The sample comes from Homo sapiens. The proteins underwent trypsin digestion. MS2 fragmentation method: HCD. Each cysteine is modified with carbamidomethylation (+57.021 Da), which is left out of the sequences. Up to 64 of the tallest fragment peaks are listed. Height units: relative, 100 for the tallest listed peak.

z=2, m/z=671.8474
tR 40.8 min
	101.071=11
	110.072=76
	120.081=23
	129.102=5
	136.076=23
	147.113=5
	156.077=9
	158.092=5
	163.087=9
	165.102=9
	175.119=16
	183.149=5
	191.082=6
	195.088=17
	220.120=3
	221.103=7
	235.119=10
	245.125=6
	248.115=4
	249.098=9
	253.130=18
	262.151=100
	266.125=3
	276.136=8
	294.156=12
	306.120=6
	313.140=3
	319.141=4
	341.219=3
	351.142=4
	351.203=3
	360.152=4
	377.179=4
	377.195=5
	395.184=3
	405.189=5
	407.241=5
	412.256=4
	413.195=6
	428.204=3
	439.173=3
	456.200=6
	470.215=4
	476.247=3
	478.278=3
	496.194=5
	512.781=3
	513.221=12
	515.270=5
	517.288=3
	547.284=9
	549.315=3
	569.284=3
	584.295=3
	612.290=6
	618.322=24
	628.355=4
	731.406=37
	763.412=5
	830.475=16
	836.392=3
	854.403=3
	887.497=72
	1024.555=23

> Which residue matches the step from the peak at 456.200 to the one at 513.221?
The two peaks differ by 57.021; this matches glycine (G), residue mass 57.021.

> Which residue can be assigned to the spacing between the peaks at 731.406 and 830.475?
Between the peaks lies a gap of 99.069, matching valine (V), for which the residue mass is 99.068.

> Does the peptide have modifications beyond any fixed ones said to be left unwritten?
Yes, carbamylation on the N-terminus.

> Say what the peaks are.
  262.151 y2
  110.072 H immonium
  887.497 y9
  731.406 y7
  618.322 y6
  1024.555 y10
  120.081 F immonium
  195.088 internal HG
  830.475 y8
  175.119 y1
  294.156 internal HGV
  513.221 b4
  101.071 Q immonium
  163.087 a1
  547.284 y5
  612.290 b5
  456.200 b3
  191.082 b1
  245.125 y2-NH3
  158.092 y1-NH3
  496.194 b4-NH3
  407.241 internal HGVI
  360.152 y3-NH3
  377.179 y3
  319.141 b2
  428.204 a3
  512.781 y10^2+
  266.125 internal QH
  476.247 y4
  439.173 b3-NH3
  341.219 internal GVIA
  584.295 a5

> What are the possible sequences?
(carb)-FQHGVIAAVDSR (prob. 99%)

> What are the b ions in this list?
b1, b2, b3, b4 and b5.

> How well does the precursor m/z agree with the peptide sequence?
Computed m/z 671.8468, giving +1.0 ppm error.

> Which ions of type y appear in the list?
y1, y2, y3, y4, y5, y6, y7, y8, y9 and y10.